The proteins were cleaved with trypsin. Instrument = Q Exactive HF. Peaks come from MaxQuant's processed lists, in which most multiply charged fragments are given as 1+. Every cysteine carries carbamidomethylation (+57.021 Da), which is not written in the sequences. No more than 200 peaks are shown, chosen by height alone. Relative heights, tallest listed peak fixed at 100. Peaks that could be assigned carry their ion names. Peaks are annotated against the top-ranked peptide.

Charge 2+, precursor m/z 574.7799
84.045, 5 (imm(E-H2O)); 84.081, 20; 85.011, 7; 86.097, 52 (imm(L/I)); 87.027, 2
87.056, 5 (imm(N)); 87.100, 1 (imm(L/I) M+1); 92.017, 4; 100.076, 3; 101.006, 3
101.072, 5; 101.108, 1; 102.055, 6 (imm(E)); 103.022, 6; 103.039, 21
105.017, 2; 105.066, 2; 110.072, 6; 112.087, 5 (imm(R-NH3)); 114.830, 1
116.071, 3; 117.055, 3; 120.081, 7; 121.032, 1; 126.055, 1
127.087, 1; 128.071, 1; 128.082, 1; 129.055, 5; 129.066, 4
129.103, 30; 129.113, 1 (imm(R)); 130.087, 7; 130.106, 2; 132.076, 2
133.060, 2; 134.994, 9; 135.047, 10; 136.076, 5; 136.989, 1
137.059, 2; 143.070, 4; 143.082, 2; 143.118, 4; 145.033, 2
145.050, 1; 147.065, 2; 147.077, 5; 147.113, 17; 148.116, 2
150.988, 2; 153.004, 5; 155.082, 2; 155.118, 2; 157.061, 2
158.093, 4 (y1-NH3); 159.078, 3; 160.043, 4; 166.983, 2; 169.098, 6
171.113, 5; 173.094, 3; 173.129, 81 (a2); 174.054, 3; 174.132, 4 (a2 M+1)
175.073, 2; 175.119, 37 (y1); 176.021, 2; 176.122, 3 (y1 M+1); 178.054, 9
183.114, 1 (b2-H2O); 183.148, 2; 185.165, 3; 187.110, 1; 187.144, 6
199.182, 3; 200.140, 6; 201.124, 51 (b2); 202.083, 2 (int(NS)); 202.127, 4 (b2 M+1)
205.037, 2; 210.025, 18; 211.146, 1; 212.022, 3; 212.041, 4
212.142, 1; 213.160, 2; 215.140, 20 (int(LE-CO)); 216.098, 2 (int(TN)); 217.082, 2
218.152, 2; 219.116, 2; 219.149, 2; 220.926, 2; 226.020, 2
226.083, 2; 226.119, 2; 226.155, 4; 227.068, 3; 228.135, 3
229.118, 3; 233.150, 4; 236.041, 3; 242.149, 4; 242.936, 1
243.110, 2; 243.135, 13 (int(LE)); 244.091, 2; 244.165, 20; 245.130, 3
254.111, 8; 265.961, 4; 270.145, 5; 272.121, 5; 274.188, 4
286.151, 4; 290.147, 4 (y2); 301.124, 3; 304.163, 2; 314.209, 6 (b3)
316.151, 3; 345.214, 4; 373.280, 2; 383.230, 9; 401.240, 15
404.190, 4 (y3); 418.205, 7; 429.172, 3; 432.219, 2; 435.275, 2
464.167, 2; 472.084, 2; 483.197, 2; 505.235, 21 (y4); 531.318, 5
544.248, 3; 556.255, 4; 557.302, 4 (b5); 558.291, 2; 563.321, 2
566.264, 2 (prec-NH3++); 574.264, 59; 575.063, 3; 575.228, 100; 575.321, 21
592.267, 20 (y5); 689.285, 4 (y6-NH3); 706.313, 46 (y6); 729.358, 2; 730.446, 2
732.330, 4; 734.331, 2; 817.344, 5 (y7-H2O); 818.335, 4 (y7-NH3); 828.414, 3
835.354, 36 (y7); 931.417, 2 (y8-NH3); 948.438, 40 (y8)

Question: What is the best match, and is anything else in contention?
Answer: SILENSTNDR (99%)